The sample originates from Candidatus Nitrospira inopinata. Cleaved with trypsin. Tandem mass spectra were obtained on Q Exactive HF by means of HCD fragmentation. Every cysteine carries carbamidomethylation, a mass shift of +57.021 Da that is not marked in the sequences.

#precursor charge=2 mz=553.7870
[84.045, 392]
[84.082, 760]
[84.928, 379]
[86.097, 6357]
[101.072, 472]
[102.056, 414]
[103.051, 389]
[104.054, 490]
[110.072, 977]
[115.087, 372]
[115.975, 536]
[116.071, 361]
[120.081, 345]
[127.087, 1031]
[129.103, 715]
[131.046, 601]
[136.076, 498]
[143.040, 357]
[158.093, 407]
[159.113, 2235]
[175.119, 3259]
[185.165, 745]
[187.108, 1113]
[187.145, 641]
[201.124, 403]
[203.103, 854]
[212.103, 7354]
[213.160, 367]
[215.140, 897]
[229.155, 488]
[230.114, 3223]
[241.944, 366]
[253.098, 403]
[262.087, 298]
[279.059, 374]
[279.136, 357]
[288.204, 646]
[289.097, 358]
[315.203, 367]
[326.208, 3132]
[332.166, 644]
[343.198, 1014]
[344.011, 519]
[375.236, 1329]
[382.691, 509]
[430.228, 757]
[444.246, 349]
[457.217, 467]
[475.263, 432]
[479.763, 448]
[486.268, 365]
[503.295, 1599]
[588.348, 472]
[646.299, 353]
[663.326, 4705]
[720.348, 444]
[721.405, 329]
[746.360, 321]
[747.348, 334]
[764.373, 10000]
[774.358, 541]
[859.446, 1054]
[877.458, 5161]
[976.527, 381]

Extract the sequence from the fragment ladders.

Converting the precursor at m/z 553.7870 (2+) to neutral mass gives 1105.559 Da.

y series from the C-terminal end, starting value H2O + H+ (19.018):
y1 175.119: +156.101 = R
y2 288.204: +113.085 = L/I
y3 375.236: +87.032 = S
y4 503.295: +128.059 = Q
y5 663.326: +160.031 = C(+57.02)
y6 764.373: +101.047 = T
y7 877.458: +113.085 = L/I
y8 976.527: +99.069 = V
Intact peptide (MH+) less the final y ion: 130.04 = S with the terminal +43.01

With a proton (1.007) as the starting point, the b ladder from the N-terminus reads:
b1 131.046: +130.039 = S with the terminal +43.01
b2 230.114: +99.068 = V
b3 343.198: +113.084 = L/I
b4 444.246: +101.048 = T

This spectrum was matched to [Carbamyl]-SVLTCQSIR, which has a computed mass of 1105.555 Da. The masses do not tell L from I, so that choice is not read from the ladders.

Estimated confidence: 0.90
Fragment matches: y6 at 764.373, b2-H2O at 212.103, imm L/I at 86.097, y7 at 877.458, y5 at 663.326, y1 at 175.119, b2 at 230.114, y4 at 503.295, y3 at 375.236, y7-H2O at 859.446, b3 at 343.198, int. LT at 215.140, y7-H2O^2 at 430.228, int. VL-CO at 185.165, y2 at 288.204, y5^2 at 332.166, int. LT-CO at 187.145, b1 at 131.046, y6^2 at 382.691, imm Q at 101.072, y8-H2O^2 at 479.763, y1-NH3 at 158.093, int. SI at 201.124, imm Q-NH3 at 84.045, a1 at 103.051, y8 at 976.527, int. VL at 213.160, a3 at 315.203, y4-NH3 at 486.268, int. CQ at 289.097, y5-NH3 at 646.299, b4 at 444.246, y6-NH3 at 747.348, y6-H2O at 746.360, int. TC at 262.087